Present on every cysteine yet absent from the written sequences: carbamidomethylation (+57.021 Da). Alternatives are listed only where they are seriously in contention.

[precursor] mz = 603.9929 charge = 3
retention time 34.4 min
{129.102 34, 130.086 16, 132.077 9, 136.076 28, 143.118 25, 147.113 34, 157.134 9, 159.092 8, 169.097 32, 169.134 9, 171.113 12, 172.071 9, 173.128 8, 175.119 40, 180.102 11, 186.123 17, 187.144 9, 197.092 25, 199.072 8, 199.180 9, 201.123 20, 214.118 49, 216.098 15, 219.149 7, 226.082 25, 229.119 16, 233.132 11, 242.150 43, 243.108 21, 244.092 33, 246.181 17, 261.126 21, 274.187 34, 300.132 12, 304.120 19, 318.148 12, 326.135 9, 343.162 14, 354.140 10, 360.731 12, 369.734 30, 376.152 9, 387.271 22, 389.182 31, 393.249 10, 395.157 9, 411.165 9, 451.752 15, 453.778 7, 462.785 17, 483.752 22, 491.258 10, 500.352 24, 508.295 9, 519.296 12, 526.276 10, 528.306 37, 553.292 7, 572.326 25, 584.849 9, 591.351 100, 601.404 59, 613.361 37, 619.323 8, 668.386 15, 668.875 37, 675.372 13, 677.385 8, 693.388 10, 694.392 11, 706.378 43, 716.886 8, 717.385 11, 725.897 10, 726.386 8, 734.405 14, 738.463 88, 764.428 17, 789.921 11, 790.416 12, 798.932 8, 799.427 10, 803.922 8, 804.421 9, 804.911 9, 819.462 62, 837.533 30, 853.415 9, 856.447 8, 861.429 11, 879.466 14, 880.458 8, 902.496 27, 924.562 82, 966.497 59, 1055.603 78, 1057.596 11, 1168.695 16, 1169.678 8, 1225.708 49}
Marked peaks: y1 +R at 175.119, y2 +V at 274.187, y3 +L at 387.271, y4 +L at 500.352, y5 +T at 601.404, y6 +H at 738.463, y6^2 at 369.734, y7 +V at 837.533, y8 +S at 924.562, y8^2 at 462.785, y9 +M at 1055.603, y9^2 at 528.306, y10 +L at 1168.695, y10^2 at 584.849, y11 +G at 1225.708, y11^2 at 613.361, y12^2 +Q at 677.385, y13^2 +N at 734.405, y14^2 +E at 798.932, b2 +VN at 214.118, b3 +E at 343.162, y6-18^2 at 360.731, y8-18^2 at 453.778, y9-18^2 at 519.296, y12-18^2 at 668.386, y12-17^2 at 668.875, y13-17^2 at 725.897, y14-18^2 at 789.921, y14-17^2 at 790.416, b2-17 at 197.092, b3-17 at 326.135, a2 at 186.123, internal-GL-28 at 143.118, internal-GL at 171.113, internal-NE-28 at 216.098, internal-NE-18 at 226.082, internal-NQ at 243.108, internal-NE at 244.092, internal-NQG at 300.132, internal-MSV at 318.148, internal-GLMS at 389.182, y14^2 M+1 at 799.427
Interpretation: VNENQGLMSVHTLLVR
Confidence in the match: 99%
Alternatives: none
Molecular formula: C77H132N24O24S
Monoisotopic mass: 1808.9567 Da
Error: +0.1 ppm
Protein match: Peroxidase (PMEA_00003783, A0AAU9WDK4)
Precursor neutral mass: 1808.957 Da
Order not shown by the fragments: V1-N2

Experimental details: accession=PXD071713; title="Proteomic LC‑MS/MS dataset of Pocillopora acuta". The biological source of the sample is Pocillopora acuta. Sample conditions: material: whole larvae (pool of 10); time: stage 4 settler. Protein digestion was performed with trypsin. Run on Q Exactive HF, fragmented with HCD.